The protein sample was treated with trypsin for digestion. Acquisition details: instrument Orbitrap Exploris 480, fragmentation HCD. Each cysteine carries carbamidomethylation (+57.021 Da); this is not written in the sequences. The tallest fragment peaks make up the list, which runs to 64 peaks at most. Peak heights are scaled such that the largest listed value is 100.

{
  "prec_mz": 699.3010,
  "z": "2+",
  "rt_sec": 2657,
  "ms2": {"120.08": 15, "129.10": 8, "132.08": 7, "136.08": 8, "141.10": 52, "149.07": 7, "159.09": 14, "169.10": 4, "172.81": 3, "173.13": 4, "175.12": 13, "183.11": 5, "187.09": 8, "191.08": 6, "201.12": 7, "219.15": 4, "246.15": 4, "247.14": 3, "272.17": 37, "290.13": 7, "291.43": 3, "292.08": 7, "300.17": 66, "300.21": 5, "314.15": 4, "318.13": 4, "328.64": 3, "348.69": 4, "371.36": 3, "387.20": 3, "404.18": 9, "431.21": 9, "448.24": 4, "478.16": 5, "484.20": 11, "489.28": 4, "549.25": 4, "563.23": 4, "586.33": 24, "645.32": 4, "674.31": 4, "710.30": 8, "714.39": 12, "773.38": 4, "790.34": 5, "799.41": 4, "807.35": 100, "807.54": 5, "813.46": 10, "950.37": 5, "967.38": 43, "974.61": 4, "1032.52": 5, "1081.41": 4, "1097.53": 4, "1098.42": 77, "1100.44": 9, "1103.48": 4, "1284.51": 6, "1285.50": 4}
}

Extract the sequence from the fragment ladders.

Precursor m/z = 699.3010, charge = 2+, neutral mass = 1396.587 Da.

y series, read from the C-terminus, beginning at water plus a proton (19.018):
y1 175.12: +156.10 = R
y? 563.23: +388.11 = an unresolved gap
y? 710.30: +147.07 = F
y? 807.35: +97.05 = P
y? 967.38: +160.03 = C(+57.02)
y? 1098.42: +131.04 = M
y? 1284.51: +186.09 = W
End of the y ladder to MH+: 113.08 = L/I

b fragments, read from the N-terminus, starting with one proton (1.007):
b2 300.17: +299.16 = a gap consistent with L/I + W
b3 431.21: +131.04 = M

These steps get as far as LWMCPF<gap 388.11>R, leaving the gaps open. L = Leu or Ile.

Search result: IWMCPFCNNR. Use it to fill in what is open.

Gap 388.11 -> C(+57.02)NN (388.117)
Its calculated mass is 1396.584 Da, and the precursor gives 1396.587.

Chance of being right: 0.99
What each peak is: immonium F at 120.08 | immonium W at 159.09 | y1 at 175.12 | a2 at 272.17 | internal WM-CO at 290.13 | internal MC at 292.08 | b2 at 300.17 | internal WM at 318.13 | y6 2+ at 404.18 | b3 at 431.21 | internal WMC at 478.16 | y7 2+ at 484.20 | y4 at 563.23 | y5 at 710.30 | y6-NH3 at 790.34 | y6 at 807.35 | y7-NH3 at 950.37 | y7 at 967.38 | y8-NH3 at 1081.41 | y8 at 1098.42 | y9 at 1284.51